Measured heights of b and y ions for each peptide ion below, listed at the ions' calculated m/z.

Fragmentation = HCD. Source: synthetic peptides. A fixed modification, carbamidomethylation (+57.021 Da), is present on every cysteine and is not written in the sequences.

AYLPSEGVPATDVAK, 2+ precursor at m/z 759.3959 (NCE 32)
147.113 <4.0> = y1
218.150 <6.0> = y2
235.108 <86.0> = b2
317.218 <6.0> = y3
348.192 <8.0> = b3
351.195 <2.0> = y7++
432.245 <3.0> = y4
533.293 <5.0> = y5
537.277 <2.0> = y11++
585.804 <45.0> = y12++
604.330 <2.0> = y6
642.346 <10.0> = y13++
701.383 <100.0> = y7
800.451 <5.0> = y8
857.473 <18.0> = y9
986.515 <10.0> = y10
1073.547 <16.0> = y11
1170.600 <39.0> = y12
1283.684 <1.0> = y13

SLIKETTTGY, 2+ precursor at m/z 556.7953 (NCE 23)
182.081 <70.0> = y1
201.123 <57.0> = b2
239.103 <100.0> = y2
314.207 <15.0> = b3
340.150 <29.0> = y3
437.748 <2.0> = b8++
441.198 <12.0> = y4
442.302 <2.0> = b4
456.737 <14.0> = y8++
466.258 <4.0> = b9++
513.279 <3.0> = y9++
542.246 <4.0> = y5
571.345 <6.0> = b5
671.288 <5.0> = y6
672.393 <15.0> = b6
773.440 <20.0> = b7
799.383 <39.0> = y7
874.488 <43.0> = b8
912.467 <74.0> = y8
931.509 <37.0> = b9

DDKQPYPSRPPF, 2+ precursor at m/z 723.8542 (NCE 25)
350.692 <1.4> = y6++
359.156 <20.8> = b3
360.192 <6.9> = y3
487.215 <44.4> = b4
544.780 <4.2> = y9++
584.267 <1.4> = b5
608.827 <9.7> = y10++
666.341 <9.7> = y11++
700.378 <22.2> = y6
747.331 <6.9> = b6
863.441 <4.2> = y7
960.494 <100.0> = y8
1087.517 <2.8> = b9
1088.552 <8.3> = y9

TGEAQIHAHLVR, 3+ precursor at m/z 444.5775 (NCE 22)
159.076 <30.0> = b2
175.119 <3.0> = y1
288.119 <14.0> = b3
359.156 <3.0> = b4
366.717 <8.0> = y6++
369.182 <2.0> = b7++
387.271 <2.0> = y3
423.259 <9.0> = y7++
487.288 <11.0> = y8++
522.807 <72.0> = y9++
524.330 <4.0> = y4
579.307 <2.0> = b11++
587.328 <86.0> = y10++
595.367 <7.0> = y5
615.839 <100.0> = y11++
732.426 <5.0> = y6

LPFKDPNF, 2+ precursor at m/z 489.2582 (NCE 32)
166.086 <20.0> = y1
211.144 <10.0> = b2
280.129 <7.0> = y2
358.213 <2.0> = b3
377.182 <35.0> = y3
406.719 <2.0> = b7++
432.716 <100.0> = y7++
486.307 <2.0> = b4
492.209 <14.0> = y4
601.334 <9.0> = b5
620.304 <23.0> = y5
698.387 <2.0> = b6
767.372 <41.0> = y6
812.430 <5.0> = b7
864.425 <23.0> = y7

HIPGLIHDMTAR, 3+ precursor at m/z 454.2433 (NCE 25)
175.119 <2.0> = y1
251.150 <35.0> = b2
347.204 <1.0> = y3
365.669 <13.0> = y6++
384.729 <3.0> = b7++
405.224 <1.0> = b4
422.211 <3.0> = y7++
442.243 <2.0> = b8++
478.244 <6.0> = y4
478.753 <2.0> = y8++
507.263 <5.0> = y9++
507.763 <3.0> = b9++
518.309 <7.0> = b5
555.790 <100.0> = y10++
593.271 <15.0> = y5
612.332 <5.0> = y11++
631.393 <5.0> = b6
730.330 <18.0> = y6
843.414 <5.0> = y7
1013.520 <1.0> = y9